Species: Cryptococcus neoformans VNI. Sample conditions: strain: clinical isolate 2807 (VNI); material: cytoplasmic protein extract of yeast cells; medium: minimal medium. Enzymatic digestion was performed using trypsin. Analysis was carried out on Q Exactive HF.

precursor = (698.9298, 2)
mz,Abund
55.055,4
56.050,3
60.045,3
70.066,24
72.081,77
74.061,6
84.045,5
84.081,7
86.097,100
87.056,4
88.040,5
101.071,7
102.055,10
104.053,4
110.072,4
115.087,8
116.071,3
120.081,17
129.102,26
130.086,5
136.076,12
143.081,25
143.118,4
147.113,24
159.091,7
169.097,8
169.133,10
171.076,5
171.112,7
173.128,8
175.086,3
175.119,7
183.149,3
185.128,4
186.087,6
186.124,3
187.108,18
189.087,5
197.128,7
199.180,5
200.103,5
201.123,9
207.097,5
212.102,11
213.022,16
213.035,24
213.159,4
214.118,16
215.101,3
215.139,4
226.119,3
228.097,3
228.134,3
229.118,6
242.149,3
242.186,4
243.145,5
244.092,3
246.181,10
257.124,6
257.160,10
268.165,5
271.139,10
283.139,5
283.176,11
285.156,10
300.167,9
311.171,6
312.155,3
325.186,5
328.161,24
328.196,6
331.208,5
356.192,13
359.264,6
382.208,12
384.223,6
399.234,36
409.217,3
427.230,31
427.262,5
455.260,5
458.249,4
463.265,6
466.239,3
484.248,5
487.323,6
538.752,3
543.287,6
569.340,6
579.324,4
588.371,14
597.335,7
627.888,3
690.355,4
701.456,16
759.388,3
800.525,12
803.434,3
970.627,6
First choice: AAAGGVGLVLTQIVK
ID confidence: 99%
Elemental formula: C63H113N17O18
Monoisotopic mass: 1395.8449 Da
Intensity explained: 60%
Bond coverage: 13 of 14
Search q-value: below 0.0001
Observed mass: 1395.845 Da
Residues the ladder does not order: none
Annotated peaks: 147.113 -> y(1), 246.181 -> y(2), 359.264 -> y(3), 487.323 -> y(4), 588.371 -> y(5), 701.456 -> y(6), 800.525 -> y(7), 970.627 -> y(9), 627.888 -> y(13)²⁺, 143.081 -> b(2), 214.118 -> b(3), 271.139 -> b(4), 328.161 -> b(5), 427.230 -> b(6), 484.248 -> b(7), 597.335 -> b(8), 129.102 -> y(1)-H2O, 130.086 -> y(1)-NH3, 409.217 -> b(6)-H2O, 466.239 -> b(7)-H2O, 579.324 -> b(8)-H2O, 115.087 -> a(2), 186.124 -> a(3), 243.145 -> a(4), 300.167 -> a(5), 399.234 -> a(6), 569.340 -> a(8), 143.118 -> internal-GL-CO, 171.112 -> internal-GL, 186.087 -> internal-AGG, 197.128 -> internal-LT-H2O, 200.103 -> internal-AAG, 213.159 -> internal-LV, 215.139 -> internal-LT, 242.149 -> internal-QI, 257.124 -> internal-AAGG, 285.156 -> internal-AGGV, 72.081 -> V immonium, 74.061 -> T immonium, 84.045 -> Q-NH3 immonium, 84.081 -> K-NH3 immonium, 86.097 -> L/I immonium, 101.071 -> Q immonium